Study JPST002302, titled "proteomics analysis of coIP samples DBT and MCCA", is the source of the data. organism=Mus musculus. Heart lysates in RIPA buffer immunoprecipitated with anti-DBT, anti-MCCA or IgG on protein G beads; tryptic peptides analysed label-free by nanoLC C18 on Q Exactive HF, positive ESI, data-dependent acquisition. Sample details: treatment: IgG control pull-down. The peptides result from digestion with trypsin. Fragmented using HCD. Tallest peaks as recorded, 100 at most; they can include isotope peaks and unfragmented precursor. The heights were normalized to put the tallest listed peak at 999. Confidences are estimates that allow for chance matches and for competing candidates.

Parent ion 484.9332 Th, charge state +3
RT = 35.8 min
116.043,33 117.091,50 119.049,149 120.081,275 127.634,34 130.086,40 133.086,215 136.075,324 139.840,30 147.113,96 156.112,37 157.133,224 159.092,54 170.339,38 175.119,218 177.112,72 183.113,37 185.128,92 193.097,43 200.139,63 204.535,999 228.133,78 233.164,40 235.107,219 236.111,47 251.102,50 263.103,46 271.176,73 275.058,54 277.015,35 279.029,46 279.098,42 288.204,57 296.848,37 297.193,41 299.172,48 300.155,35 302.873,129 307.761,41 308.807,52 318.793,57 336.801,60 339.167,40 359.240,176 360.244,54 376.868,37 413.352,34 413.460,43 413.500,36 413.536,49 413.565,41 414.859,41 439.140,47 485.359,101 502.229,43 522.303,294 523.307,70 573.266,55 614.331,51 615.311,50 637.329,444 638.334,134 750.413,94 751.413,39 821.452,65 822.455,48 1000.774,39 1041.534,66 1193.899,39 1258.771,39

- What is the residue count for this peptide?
  Number of residues: 13.

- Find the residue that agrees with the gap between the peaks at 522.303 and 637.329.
  Delta = 115.026; match: aspartate (D) (residue mass 115.027).

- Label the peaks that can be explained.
  175.119: y(1); 288.204: y(2); 359.240: y(3); 522.303: y(4); 637.329: y(5); 750.413: y(6); 821.452: y(7); 1041.534: y(9); 185.128: b(2); 299.172: b(3); 614.331: b(6)-H2O; 615.311: b(6)-NH3; 157.133: a(2); 271.176: a(3); 300.155: int ALD; 136.075: immonium Y; 360.244: y(3) M+1; 523.307: y(4) M+1; 638.334: y(5) M+1; 751.413: y(6) M+1; 822.455: y(7) M+1

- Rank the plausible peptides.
  ALNLGYALDYALR, 99%

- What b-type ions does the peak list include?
  b2 and b3.

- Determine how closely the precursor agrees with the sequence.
  Using the theoretical m/z of 484.9330, one obtains an error of +0.3 ppm.